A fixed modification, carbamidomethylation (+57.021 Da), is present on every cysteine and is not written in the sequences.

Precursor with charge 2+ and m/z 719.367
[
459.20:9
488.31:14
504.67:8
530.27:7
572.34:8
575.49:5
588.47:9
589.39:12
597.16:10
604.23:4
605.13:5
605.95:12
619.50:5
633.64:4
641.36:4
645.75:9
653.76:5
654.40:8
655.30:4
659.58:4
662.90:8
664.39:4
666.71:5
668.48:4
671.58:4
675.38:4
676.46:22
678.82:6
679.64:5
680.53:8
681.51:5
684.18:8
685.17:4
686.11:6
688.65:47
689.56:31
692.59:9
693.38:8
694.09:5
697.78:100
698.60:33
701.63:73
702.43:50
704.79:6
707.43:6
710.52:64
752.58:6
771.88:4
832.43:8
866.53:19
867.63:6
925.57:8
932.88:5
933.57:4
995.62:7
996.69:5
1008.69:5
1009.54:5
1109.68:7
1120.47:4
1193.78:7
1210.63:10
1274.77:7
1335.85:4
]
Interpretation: LNTNENYTGLK[Carbamyl]K
ID confidence: 0.80
Alternatives: LNTNENYTGLKK[Carbamyl] - 0.10
The doubt is over which residue is modified.
From protein: Lipoyl synthase (lipA, O32129) | Precursor neutral mass: 1436.719 Da
Peak identities (first sequence): 488.31 = y4 | 589.39 = y5 | 752.58 = y6 | 866.53 = y7 | 995.62 = y8 | 1109.68 = y9 | 1210.63 = y10 | 605.95 = y10^2 | 662.90 = y11^2 | 1120.47 = b10 | 832.43 = b7-17 | 710.52 = precursor-18^2 | 867.63 = y7+i | 996.69 = y8+i

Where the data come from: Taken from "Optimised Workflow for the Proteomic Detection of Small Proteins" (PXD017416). The sample was obtained from Bacillus subtilis subsp. subtilis str. 168. Recorded for this sample: strain: 168 trp+; material: cells; extract: Lys-C digest; method: LTQ Orbitrap Elite, CID. Fragmentation = CID. Expect fragment mass errors of up to 0.5 m/z.